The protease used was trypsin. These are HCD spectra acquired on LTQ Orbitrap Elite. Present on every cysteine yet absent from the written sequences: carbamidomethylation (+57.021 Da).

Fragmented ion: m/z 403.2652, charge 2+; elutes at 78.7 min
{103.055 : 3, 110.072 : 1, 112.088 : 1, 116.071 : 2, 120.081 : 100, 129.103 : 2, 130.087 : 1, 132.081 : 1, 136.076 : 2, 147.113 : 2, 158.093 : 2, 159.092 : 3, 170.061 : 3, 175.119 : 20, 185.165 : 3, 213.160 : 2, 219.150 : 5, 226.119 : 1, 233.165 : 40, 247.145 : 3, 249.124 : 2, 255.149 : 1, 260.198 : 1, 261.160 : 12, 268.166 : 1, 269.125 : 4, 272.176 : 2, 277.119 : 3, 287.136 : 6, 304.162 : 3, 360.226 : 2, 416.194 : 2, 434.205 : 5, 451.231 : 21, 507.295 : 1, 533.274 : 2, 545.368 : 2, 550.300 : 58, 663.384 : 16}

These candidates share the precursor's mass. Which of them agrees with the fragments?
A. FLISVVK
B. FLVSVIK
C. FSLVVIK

(B)
How many b and y ions does each candidate match? 3 for A, 5 for B and 2 for C.

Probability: 95%
Ion assignments: 120.081 Imm-F, 129.103 y1-H2O, 130.087 y1-NH3, 147.113 y1, 185.165 int LV-CO, 213.160 int LV, 233.165 a2, 260.198 y2, 261.160 b2, 360.226 b3, 545.368 y5